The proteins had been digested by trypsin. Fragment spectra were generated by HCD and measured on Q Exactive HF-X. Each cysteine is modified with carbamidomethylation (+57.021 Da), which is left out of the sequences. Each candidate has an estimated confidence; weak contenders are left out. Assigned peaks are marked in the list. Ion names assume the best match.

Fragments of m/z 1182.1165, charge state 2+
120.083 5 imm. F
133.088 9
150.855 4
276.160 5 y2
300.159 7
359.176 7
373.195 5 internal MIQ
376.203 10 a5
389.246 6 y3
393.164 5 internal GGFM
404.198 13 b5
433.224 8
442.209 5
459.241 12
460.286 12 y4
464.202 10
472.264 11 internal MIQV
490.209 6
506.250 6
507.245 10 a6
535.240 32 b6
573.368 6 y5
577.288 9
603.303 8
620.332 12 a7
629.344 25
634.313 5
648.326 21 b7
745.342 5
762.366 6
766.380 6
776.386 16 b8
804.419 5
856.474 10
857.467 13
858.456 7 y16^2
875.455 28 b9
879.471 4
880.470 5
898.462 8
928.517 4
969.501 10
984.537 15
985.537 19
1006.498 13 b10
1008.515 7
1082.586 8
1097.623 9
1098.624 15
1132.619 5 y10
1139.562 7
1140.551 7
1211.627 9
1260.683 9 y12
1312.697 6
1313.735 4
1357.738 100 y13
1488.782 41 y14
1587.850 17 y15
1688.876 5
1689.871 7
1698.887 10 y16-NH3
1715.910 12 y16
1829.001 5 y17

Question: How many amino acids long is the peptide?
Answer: Peptide length = 23 residues.

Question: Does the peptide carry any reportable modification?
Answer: No reportable modification.

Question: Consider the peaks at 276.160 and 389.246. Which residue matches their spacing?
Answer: Gap: 113.086 | Match: leucine or isoleucine (L/I) | Residue mass: 113.084

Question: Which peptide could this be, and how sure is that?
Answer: {"AAGGFMIQVMPGATDETLLAIEK": "confident"}

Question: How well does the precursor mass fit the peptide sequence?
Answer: Using the theoretical m/z of 1182.1029, one obtains an error of +11.5 ppm.

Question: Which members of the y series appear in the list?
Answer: y2, y3, y4, y5, y10, y12, y13, y14, y15, y16 and y17.